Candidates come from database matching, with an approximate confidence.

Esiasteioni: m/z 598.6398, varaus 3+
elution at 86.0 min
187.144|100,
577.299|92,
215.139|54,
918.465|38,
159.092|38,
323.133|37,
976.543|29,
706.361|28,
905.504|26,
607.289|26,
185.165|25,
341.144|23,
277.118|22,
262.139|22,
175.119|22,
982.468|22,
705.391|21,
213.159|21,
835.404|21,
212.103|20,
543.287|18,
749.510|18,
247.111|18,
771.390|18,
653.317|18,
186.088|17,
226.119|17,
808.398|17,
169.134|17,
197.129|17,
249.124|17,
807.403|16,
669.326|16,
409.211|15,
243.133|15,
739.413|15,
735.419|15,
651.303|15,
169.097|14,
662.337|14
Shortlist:
  QGATLESMASLKPAFDK (prob. 99%)
PTMs: none
Elemental formula: C78H128N20O26S
Precursor mass error: -3.0 ppm
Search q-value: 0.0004
Protein match: Acetyl-CoA acetyltransferase (Acetoacetyl-CoA thiolase) (phaA, Q1LNN6)
Residues: 222-238
Measured neutral mass: 1792.898 Da
Order not shown by the fragments: Q1-G2, A3-L5, E6-M8, S10-L11, P13-A14, D16-K17
Peak labels: y5 at 577.299; y9 at 976.543; y8 at 905.504; b4-NH3 at 341.144; y2 at 262.139; y6 at 705.391; y12-H2O^2+ at 653.317; b2 at 186.088; b7-H2O at 669.326; y3 at 409.211; y12^2+ at 662.337

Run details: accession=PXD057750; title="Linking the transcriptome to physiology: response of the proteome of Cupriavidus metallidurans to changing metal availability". The sample was prepared from Cupriavidus metallidurans CH34. Sample conditions: medium: Tris-buffered mineral salt medium with sodium gluconate. The protease used was trypsin. Acquisition details: instrument Orbitrap Exploris 480, fragmentation HCD.